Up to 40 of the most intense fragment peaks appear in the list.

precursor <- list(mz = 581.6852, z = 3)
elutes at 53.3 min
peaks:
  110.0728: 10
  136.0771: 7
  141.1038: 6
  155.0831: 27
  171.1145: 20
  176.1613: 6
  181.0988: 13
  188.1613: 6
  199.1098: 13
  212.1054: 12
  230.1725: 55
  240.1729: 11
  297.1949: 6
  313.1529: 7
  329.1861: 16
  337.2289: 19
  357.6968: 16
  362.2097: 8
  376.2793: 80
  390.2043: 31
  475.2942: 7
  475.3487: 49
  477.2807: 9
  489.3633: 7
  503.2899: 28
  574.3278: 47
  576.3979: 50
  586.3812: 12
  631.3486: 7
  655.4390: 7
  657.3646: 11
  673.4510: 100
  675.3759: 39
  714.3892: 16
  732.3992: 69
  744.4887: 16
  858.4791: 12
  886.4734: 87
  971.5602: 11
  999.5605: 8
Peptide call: (tmt)-C(cam)LATGPGIAPTVK(tmt)
Posterior probability: 99%
Mods: a TMT 6/10/11-plex tag on the N-terminus, carbamidomethylation on C1 and a TMT 6/10/11-plex tag on K13
Formula: C72[13C]8H137N17[15N]2O21S
Error: +9.8 ppm
Bonds covered: 11 of 12
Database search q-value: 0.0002
Precursor neutral mass: 1742.034 Da
Residues whose order the peaks leave open: P6-G7
Fragment assignments:
376.2793 → y1
475.3487 → y2
576.3979 → y3
673.4510 → y4
337.2289 → y4^2
744.4887 → y5
390.2043 → b1
503.2899 → b2
574.3278 → b3
675.3759 → b4
732.3992 → b5
886.4734 → b7
999.5605 → b8
655.4390 → y4-H2O
657.3646 → b4-H2O
714.3892 → b5-H2O
362.2097 → a1
475.2942 → a2
858.4791 → a7
971.5602 → a8
155.0831 → internal GP
171.1145 → internal GI
181.0988 → internal PT-H2O
199.1098 → internal PT
212.1054 → internal GPG
313.1529 → internal TGPG
230.1725 → tag ion

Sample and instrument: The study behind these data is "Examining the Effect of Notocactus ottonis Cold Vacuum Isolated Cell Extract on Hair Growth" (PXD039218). Skin proteins extracted, FASP trypsin digestion, TMT 10-plex labelling, basic pH reversed-phase stage-tip fractionation into 12 fractions, LC-MS/MS on Q Exactive. Conditions of this sample: organism: Mus musculus; material: skin; treatment: vehicle (propylene glycol, ethanol, water); time: 1 week; fraction: 4. Proteolytic enzyme: trypsin. Measured on Q Exactive (HCD).